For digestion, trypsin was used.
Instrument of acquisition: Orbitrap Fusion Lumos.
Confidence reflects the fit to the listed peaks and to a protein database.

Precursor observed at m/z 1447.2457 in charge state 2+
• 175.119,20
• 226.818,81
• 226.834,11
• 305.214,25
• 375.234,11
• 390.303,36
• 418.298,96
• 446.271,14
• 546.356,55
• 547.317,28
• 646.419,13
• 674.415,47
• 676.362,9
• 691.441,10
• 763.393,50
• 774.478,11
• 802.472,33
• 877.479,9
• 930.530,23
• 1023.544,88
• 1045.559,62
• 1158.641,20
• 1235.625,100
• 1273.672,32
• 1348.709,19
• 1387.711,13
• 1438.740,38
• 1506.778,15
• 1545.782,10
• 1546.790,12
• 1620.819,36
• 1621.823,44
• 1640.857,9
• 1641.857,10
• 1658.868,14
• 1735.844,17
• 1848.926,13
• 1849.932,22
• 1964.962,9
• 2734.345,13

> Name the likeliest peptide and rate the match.
[TMTpro]-IQQQQDIDNGTLPDFISETASIR
How sure: confident

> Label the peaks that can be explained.
  175.119 y1
  305.214 tag ion
  375.234 y3
  390.303 a1
  418.298 b1
  446.271 y4
  546.356 b2
  547.317 y5
  646.419 a3
  674.415 b3
  676.362 y6
  763.393 y7
  774.478 a4
  802.472 b4
  930.530 b5
  1023.544 y9
  1045.559 b6
  1158.641 b7
  1235.625 y11
  1273.672 b8
  1348.709 y12
  1387.711 b9
  1438.740 precursor-NH3 2+
  1506.778 y14
  1545.782 b11
  1546.790 b11 13C
  1620.819 y15
  1621.823 y15 13C
  1640.857 b12-H2O
  1641.857 b12-H2O 13C
  1658.868 b12
  1735.844 y16
  1848.926 y17
  1849.932 y17 13C

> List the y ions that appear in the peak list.
y1, y3, y4, y5, y6, y7, y9, y11, y12, y14, y15, y16 and y17.

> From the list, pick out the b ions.
b1, b2, b3, b4, b5, b6, b7, b8, b9, b11 and b12.

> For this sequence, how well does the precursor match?
The mass error is -0.7 ppm, as the calculated m/z is 1447.2468.